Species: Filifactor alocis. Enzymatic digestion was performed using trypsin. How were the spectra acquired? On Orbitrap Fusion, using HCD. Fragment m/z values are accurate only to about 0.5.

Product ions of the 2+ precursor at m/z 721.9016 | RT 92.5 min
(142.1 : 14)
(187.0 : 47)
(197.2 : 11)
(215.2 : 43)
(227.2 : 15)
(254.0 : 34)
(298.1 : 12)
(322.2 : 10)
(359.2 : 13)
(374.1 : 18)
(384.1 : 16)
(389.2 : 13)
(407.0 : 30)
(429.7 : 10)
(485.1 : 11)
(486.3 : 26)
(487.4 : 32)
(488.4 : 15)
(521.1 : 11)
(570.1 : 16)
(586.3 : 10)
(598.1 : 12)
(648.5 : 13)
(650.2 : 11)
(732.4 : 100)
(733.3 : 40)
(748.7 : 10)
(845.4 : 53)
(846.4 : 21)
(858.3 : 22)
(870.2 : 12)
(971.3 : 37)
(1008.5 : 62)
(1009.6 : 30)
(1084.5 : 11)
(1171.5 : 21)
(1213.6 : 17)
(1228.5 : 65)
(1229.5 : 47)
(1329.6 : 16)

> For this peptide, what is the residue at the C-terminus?
The residue is lysine (K).

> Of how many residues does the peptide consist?
The peptide is 12 residues long.

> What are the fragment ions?
359.2 = y3+ +LVK | 732.4 = y6+ +PFE | 845.4 = y7+ +L | 1008.5 = y8+ +Y | 1171.5 = y9+ +Y | 586.3 = y9++ | 1228.5 = y10+ +G | 1329.6 = y11+ +T | 215.2 = b2+ +LT | 598.1 = b5+ +GYY | 1084.5 = b9+ | 197.2 = b2-H2O+ | 254.0 = b3-H2O+ | 187.0 = a2+ | 407.0 = a4+ | 570.1 = a5+ | 733.3 = y6+ 13C | 846.4 = y7+ 13C | 1009.6 = y8+ 13C | 1229.5 = y10+ 13C

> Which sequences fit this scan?
- LTGYYLPFELVK [almost certain, 99%]

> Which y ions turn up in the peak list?
y3, y6, y7, y8, y9, y10 and y11.